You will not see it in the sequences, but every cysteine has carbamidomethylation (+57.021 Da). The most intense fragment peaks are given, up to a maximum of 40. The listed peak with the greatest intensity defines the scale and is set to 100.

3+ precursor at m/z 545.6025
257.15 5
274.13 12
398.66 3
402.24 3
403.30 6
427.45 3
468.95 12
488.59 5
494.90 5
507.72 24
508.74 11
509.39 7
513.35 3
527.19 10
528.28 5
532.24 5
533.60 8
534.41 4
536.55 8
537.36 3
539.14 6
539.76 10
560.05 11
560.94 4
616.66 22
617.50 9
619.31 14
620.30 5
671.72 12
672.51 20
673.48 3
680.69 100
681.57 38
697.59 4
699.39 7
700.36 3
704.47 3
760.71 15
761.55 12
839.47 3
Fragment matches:
403.30	y3
532.24	y4
839.47	y7
468.95	y8²⁺
697.59	y11²⁺
513.35	b4
257.15	b4²⁺
699.39	b5
398.66	b6²⁺
427.45	b7²⁺
616.66	b10²⁺
619.31	y5 or y10²⁺
539.76	precursor-H2O³⁺
700.36	b5 M+1
Top candidate: LQRDWPGYSEIDR - 0.99
Modifications: none
Monoisotopic mass: 1633.7849 Da
Precursor mass error: +0.5 ppm
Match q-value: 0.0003
Observed mass: 1633.786 Da

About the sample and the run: Conditions of this sample: run type: standard; material: synthetic tryptic peptide pool. The instrument was Orbitrap Fusion ETD, and the fragmentation method was CID. Fragment m/z values are accurate only to about 0.5. No biological sample was used; the peptides were synthesised.